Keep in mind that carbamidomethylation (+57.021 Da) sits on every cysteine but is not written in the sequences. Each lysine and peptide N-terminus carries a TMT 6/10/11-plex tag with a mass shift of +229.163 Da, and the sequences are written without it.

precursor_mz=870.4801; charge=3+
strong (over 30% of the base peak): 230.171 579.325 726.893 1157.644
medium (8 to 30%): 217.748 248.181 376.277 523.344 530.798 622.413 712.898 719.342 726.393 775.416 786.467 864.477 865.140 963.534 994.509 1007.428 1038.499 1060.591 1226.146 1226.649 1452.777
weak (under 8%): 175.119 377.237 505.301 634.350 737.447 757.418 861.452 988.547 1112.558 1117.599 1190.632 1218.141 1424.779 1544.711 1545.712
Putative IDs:
* FQESTSEGKPPPEDVFK: 0.99
Modifications: only the fixed ones; Formula: C110[13C]12H188N23[15N]3O36; Calculated mass: 2608.3993 Da; Intensity explained: 74%; Cleavages seen: 11 of 16; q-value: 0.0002; Protein match: RNA binding motif protein 6 (Rbm6, A0A8I6A326); Position in protein: 861-877; Protein's organism: Rattus norvegicus; Precursor neutral mass: 2608.418 Da; Order not shown by the fragments: S4-E7, G8-K9, P12-E13
What each peak is:
intact tag: 230.171
y1: 376.277
b1: 377.237
b2: 505.301
y2: 523.344
y7(2+): 530.798
y8(2+): 579.325
y3: 622.413
b3: 634.350
b9(2+): 726.893
y4: 737.447
b10(2+): 775.416
y10(2+): 786.467
prec-H2O(3+): 864.477
y6: 963.534
y14(2+): 988.547
b14(2+): 994.509
b7: 1038.499
y7: 1060.591
y8: 1157.644
a9: 1424.779
b9: 1452.777

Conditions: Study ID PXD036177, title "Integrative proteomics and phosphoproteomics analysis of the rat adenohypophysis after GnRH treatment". The sample was sourced from Rattus norvegicus. Sample details: material: adenohypophysis; multiplexed conditions: negative control and GnRH (gonadorelin) treated. The peptides result from digestion with trypsin. For these measurements the instrument was Q Exactive HF and fragmentation was done by HCD.